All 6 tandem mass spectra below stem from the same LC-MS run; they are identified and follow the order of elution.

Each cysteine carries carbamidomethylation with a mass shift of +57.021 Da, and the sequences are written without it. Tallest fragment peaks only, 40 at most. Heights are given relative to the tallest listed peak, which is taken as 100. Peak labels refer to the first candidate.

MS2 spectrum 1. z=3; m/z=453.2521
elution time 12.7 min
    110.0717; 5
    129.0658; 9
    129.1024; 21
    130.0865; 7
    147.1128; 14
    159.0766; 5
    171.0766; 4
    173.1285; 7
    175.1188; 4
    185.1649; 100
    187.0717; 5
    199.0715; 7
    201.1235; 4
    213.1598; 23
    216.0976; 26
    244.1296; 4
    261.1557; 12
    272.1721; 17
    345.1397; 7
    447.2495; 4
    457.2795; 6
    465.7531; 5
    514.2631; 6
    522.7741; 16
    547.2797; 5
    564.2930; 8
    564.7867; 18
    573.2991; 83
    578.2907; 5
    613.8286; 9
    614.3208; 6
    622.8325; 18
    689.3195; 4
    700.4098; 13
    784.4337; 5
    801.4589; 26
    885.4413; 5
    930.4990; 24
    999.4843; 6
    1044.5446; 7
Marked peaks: 147.1128 = y1; 261.1557 = y2; 457.2795 = y4; 700.4098 = y6; 801.4589 = y7; 930.4990 = y8; 465.7531 = y8²⁺; 1044.5446 = y9; 522.7741 = y9²⁺; 573.2991 = y10²⁺; 622.8325 = y11²⁺; 213.1598 = b2; 129.1024 = y1-H2O; 130.0865 = y1-NH3; 244.1296 = y2-NH3; 784.4337 = y7-NH3; 514.2631 = y9-NH3²⁺; 564.2930 = y10-H2O²⁺; 564.7867 = y10-NH3²⁺; 613.8286 = y11-H2O²⁺; 614.3208 = y11-NH3²⁺; 185.1649 = a2; 447.2495 = precursor-H2O³⁺; 173.1285 = VT-CO internal; 201.1235 = VT internal; 216.0976 = TN internal; 345.1397 = TNE internal
Hits: {"LVTNETSRPVNK": "99%"}

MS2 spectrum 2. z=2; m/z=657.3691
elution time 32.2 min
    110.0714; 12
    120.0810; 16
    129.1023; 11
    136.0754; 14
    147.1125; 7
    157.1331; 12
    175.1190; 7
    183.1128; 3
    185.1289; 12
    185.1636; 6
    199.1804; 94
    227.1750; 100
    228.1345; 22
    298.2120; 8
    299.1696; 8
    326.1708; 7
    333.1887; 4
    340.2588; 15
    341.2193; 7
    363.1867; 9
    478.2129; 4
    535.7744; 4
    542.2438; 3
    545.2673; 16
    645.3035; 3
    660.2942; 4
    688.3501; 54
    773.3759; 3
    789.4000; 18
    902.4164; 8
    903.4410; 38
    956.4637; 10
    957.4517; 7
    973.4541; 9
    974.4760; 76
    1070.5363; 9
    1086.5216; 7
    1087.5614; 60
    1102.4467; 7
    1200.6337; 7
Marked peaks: 147.1125 = y1; 363.1867 = y3; 478.2129 = y4; 688.3501 = y6; 789.4000 = y7; 903.4410 = y8; 974.4760 = y9; 1087.5614 = y10; 1200.6337 = y11; 227.1750 = b2; 340.2588 = b3; 129.1023 = y1-H2O; 956.4637 = y9-H2O; 957.4517 = y9-NH3; 1070.5363 = y10-NH3; 535.7744 = y10-NH3²⁺; 199.1804 = a2; 157.1331 = IA-CO internal; 185.1289 = IA internal; 298.2120 = LIA internal; 299.1696 = IAN internal; 326.1708 = PLD internal; 542.2438 = PLDTD internal
Hits: {"ILIANTPLDTDK": "99%"}

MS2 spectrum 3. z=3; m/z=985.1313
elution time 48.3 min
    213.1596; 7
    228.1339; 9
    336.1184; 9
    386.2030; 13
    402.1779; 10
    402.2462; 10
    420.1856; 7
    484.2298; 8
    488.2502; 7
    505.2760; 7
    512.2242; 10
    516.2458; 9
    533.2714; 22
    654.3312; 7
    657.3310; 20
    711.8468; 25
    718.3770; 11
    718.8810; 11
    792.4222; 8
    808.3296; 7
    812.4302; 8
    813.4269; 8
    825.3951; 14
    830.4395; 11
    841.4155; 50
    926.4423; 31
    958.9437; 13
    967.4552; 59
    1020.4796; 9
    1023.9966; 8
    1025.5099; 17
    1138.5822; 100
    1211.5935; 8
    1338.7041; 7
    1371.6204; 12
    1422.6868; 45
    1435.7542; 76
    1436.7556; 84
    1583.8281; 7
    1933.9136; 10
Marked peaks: 402.2462 = y3; 654.3312 = y5; 825.3951 = y7; 926.4423 = y8; 1025.5099 = y9; 1211.5935 = y10; 1422.6868 = y12; 711.8468 = y12²⁺; 1933.9136 = y17; 967.4552 = y17²⁺; 1023.9966 = y18²⁺; 213.1596 = b2; 1020.4796 = b9; 958.9437 = y17-NH3²⁺; 336.1184 = DGY internal; 512.2242 = PNGGW internal
Hits: {"IVDGYMNNLPNGGWPNWVTGNHDNLR": "90%"}

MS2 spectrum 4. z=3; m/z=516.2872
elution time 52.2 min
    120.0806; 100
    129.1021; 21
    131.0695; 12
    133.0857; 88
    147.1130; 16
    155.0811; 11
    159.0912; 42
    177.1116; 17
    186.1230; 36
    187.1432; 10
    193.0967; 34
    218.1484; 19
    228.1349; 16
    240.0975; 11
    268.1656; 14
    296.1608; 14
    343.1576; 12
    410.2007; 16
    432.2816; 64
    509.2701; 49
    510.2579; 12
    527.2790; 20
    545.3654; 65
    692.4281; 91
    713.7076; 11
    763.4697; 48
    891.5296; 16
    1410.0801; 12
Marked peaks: 147.1130 = y1; 218.1484 = y2; 432.2816 = y4; 545.3654 = y5; 692.4281 = y6; 763.4697 = y7; 891.5296 = y8; 527.2790 = b5; 129.1021 = y1-H2O; 296.1608 = b3-H2O; 410.2007 = b4-H2O; 509.2701 = b5-H2O; 510.2579 = b5-NH3; 228.1349 = IN internal; 120.0806 = Imm-F
Hits: {"EAINVEQAFLTIAK": "99%"}

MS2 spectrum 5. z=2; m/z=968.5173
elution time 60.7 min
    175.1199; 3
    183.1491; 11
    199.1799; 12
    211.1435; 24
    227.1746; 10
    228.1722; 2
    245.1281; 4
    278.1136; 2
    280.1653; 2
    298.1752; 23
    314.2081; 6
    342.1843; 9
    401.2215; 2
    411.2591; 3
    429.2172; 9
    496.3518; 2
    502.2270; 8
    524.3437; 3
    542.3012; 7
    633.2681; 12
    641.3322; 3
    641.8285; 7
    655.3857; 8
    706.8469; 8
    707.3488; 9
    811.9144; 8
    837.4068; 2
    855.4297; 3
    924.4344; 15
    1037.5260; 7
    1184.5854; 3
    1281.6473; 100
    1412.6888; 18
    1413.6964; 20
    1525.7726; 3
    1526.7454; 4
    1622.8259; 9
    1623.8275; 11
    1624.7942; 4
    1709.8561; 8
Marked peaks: 175.1199 = y1; 837.4068 = y6; 924.4344 = y7; 1037.5260 = y8; 1184.5854 = y9; 1281.6473 = y10; 641.3322 = y10²⁺; 1412.6888 = y11; 706.8469 = y11²⁺; 1525.7726 = y12; 1622.8259 = y13; 811.9144 = y13²⁺; 1709.8561 = y14; 855.4297 = y14²⁺; 227.1746 = b2; 314.2081 = b3; 411.2591 = b4; 524.3437 = b5; 655.3857 = b6; 199.1799 = a2; 496.3518 = a5; 183.1491 = PI-CO internal; 211.1435 = PI internal; 245.1281 = PF internal; 280.1653 = ISP-H2O internal; 298.1752 = ISP internal; 342.1843 = PIM internal; 429.2172 = SPIM internal; 707.3488 = y11²⁺ M+1; 1413.6964 = y11 M+1; 1623.8275 = y13 M+1
Hits: {"LISPIMPFISEELYQR": "99%"}

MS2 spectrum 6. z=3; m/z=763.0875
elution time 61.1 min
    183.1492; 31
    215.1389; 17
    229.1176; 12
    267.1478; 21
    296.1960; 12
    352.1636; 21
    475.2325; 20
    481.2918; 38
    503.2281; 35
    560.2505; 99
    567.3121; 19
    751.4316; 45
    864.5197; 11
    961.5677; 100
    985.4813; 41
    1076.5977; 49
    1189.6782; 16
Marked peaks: 567.3121 = y5; 751.4316 = y7; 864.5197 = y8; 961.5677 = y9; 481.2918 = y9²⁺; 1076.5977 = y10; 1189.6782 = y11; 215.1389 = b2; 985.4813 = b9; 296.1960 = b3-H2O; 229.1176 = LD internal
Hits: {"LTVLDEEGQILDPIAIYSGLK": "90%"}

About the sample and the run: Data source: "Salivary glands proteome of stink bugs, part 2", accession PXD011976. Biological source: Nezara viridula. Salivary gland proteomes of two phytophagous stink bugs, the invasive brown marmorated stink bug and the native southern green stink bug, were characterised by LC-MS/MS to compare salivary protein functions relevant to plant-insect interactions. This part of the dataset holds the southern green stink bug sample. The sample: material: salivary glands; sex and stage: mature female; extract: soluble protein extract, trypsin digest. Cleaved with trypsin. Acquisition was done on Q Exactive Plus.